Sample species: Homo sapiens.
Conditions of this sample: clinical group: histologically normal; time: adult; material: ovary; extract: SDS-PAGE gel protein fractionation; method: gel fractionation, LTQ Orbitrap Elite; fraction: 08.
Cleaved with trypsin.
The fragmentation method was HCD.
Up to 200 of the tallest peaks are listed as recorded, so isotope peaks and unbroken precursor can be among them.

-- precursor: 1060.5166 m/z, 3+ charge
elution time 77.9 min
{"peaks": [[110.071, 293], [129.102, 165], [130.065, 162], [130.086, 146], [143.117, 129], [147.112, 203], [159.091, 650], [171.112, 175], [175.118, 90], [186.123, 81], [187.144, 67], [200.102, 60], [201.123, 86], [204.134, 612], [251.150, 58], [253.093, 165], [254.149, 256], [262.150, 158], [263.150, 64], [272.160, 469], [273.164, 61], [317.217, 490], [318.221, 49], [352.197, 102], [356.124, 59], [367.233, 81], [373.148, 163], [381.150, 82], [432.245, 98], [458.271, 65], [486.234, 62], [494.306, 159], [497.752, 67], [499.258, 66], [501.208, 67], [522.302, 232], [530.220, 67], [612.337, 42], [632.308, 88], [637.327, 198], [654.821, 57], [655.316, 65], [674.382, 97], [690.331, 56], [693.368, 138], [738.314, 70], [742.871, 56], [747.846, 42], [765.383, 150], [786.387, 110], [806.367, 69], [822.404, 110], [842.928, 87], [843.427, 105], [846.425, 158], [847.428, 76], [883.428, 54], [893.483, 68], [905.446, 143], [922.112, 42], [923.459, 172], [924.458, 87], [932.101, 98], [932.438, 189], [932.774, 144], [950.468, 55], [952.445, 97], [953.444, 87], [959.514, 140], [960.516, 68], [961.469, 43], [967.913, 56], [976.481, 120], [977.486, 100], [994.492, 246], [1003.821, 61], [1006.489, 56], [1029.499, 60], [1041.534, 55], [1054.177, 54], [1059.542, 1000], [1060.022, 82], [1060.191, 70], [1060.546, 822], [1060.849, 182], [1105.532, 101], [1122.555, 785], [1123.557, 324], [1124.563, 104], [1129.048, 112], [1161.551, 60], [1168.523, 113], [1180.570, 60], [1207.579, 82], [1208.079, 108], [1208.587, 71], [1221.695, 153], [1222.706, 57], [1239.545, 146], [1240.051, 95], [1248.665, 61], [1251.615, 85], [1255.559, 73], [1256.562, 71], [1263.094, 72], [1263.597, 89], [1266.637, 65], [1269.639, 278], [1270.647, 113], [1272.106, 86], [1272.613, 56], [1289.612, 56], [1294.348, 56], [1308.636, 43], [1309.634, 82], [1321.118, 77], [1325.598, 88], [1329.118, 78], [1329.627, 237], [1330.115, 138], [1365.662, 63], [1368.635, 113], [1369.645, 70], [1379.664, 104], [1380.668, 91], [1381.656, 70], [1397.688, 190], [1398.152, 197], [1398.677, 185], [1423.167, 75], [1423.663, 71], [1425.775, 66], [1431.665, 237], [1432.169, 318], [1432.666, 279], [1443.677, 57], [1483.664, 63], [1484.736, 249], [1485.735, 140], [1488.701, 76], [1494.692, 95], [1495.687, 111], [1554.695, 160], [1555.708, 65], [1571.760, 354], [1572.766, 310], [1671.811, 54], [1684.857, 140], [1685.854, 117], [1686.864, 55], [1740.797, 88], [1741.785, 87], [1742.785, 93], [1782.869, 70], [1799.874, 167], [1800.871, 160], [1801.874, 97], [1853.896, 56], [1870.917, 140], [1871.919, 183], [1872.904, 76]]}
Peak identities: imm. H = 110.071, y1-H2O = 129.102, y1-NH3 = 130.086, a2 = 143.117, y1 = 147.112, imm. W = 159.091, b2 = 171.112, y2-H2O = 186.123, internal AQ = 200.102, internal VT = 201.123, y2 = 204.134, internal LH = 251.150, internal HD = 253.093, b3-H2O = 254.149, b3 = 272.160, b3 13C = 273.164, y3 = 317.217, y3 13C = 318.221, internal TLH = 352.197, b4-H2O = 367.233, internal WAD = 373.148, internal HDQ = 381.150, y4 = 432.245, internal WADL = 486.234, a5 = 494.306, b10++ = 497.752, internal QWAD = 501.208, b5 = 522.302, internal REED = 530.220, b6 = 637.327, b12++ = 654.821, y6 = 690.331, y12++ = 742.871, b14++ = 747.846, b7 = 765.383, y13++ = 786.387, b8 = 822.404, y14++ = 842.928, y14++ 13C = 843.427, y7 = 846.425, y7 13C = 847.428, b9-H2O = 905.446, b9 = 923.459, b9 13C = 924.458, y8 = 959.514, y8 13C = 960.516, b10-H2O = 976.481, b10-H2O 13C = 977.486, b10 = 994.492, prec-H2O+++ = 1054.177, b11-NH3 = 1105.532, b11 = 1122.555, b11 13C = 1123.557, b11 13C2 = 1124.563, y21++ = 1207.579, y21++ 13C = 1208.079, y21++ 13C2 = 1208.587, y22-NH3++ = 1263.094, y22-NH3++ 13C = 1263.597, y10 = 1269.639, y10 13C = 1270.647, b12 = 1308.636, b23++ = 1309.634, y23++ = 1329.118, y23++ 13C = 1329.627, b13 = 1379.664, b13 13C = 1380.668, y11 = 1397.688, b25-NH3++ = 1423.167, b25-NH3++ 13C = 1423.663, b25++ = 1431.665, b25++ 13C = 1432.169, b25++ 13C2 = 1432.666, y12 = 1484.736, y12 13C = 1485.735, b14 = 1494.692, b14 13C = 1495.687, y13 = 1571.760, y13 13C = 1572.766, y14 = 1684.857, y14 13C = 1685.854, y14 13C2 = 1686.864, y15-NH3 = 1782.869, y15 = 1799.874, y15 13C = 1800.871, y15 13C2 = 1801.874, y16-NH3 = 1853.896, y16 = 1870.917, y16 13C = 1871.919
Proposed sequence: AVTLHDQGTAQWADLSSQFYLREEDIGK at M+1, more likely than not, 80% / AVTLHDQGTAQ[Deamidated]WADLSSQFYLREEDIGK, less likely, 10%
Taxon: Homo sapiens; Neutral mass: 3178.528 Da (M+1 peak)